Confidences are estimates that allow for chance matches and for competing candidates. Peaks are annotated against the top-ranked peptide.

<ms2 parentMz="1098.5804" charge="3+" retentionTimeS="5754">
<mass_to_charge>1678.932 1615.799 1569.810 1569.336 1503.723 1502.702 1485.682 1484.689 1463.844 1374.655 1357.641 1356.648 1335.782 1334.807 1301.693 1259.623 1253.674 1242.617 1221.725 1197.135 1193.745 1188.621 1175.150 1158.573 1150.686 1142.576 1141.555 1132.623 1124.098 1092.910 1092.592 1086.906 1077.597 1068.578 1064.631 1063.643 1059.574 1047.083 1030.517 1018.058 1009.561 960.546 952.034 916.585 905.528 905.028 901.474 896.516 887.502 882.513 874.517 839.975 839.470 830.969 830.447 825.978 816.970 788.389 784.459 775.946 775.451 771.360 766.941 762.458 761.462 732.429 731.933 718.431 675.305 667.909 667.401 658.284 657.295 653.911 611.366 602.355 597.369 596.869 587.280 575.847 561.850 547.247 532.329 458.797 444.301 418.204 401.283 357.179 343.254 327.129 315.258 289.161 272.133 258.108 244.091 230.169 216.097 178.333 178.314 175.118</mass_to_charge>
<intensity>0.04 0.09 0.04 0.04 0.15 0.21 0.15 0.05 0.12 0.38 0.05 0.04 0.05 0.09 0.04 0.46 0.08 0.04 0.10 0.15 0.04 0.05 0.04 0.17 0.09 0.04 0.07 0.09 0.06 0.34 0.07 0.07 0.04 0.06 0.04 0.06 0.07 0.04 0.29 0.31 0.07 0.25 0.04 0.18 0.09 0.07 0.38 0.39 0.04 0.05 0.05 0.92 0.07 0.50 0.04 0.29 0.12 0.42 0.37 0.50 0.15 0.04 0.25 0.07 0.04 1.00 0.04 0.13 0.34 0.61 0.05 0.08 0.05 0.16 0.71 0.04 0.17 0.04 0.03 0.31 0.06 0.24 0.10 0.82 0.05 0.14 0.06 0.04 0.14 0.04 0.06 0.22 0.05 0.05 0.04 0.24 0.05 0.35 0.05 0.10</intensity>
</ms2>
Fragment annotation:
y1 175.118
y2 289.161
y3 418.204
y4 547.247
y5 675.305
y6 788.389
y7 901.474
y8 1030.517
y9 1158.573
y10 1259.623
y11 1374.655
y12 1502.702
y13 1615.799
b1 343.254
b2 444.301
b3++ 401.283
b4 916.585
b4++ 458.797
b5++ 532.329
b6 1150.686
b6++ 575.847
b7 1221.725
b7++ 611.366
b8 1334.807
b8++ 667.909
b9 1463.844
b9++ 732.429
b10++ 775.946
b11 1678.932
b11++ 839.975
b12++ 896.516
b13++ 960.546
b14++ 1018.058
b15++ 1068.578
b17++ 1197.135
b18++ 1253.674
y2-NH3 272.133
y5-H2O 657.295
y5-NH3 658.284
y6-NH3 771.360
y9-NH3 1141.555
y11-H2O 1356.648
y12-H2O 1484.689
y12-NH3 1485.682
b7-H2O++ 602.355
b10-H2O++ 766.941
b11-H2O++ 830.969
b12-H2O++ 887.502
b13-NH3++ 952.034
b15-H2O++ 1059.574
b16-NH3++ 1124.098
b17-NH3++ 1188.621
b19-NH3++ 1301.693
a1 315.258
p-NH3+++ 1092.910
internal-SQ 216.097
internal-QD 244.091
internal-QE 258.108
internal-LQD 357.179
intact tag 230.169
y11-H2O isotope 1357.641
Hits:
#1 [TMT6plex]-LTK[TMT6plex]DFSALESQLQDTQELLQEENR, probability 0.99
Mods: a TMT 6/10/11-plex tag on the N-terminus and a TMT 6/10/11-plex tag on K3
Molecular formula: C136[13C]8H235N35[15N]2O50
Calculated monoisotopic mass: 3292.7193 Da
Share of listed intensity explained: 79%
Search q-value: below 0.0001
Protein match: Myosin-9 (MYH9, P35579)
Protein's organism: Homo sapiens
Observed mass: 3292.719 Da

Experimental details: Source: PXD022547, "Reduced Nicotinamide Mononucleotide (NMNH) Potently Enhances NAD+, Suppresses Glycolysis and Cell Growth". The sample derives from Homo sapiens. Sample details: material: cultured cells. Proteins were cut into peptides with trypsin. Acquired on Orbitrap Fusion Lumos with HCD.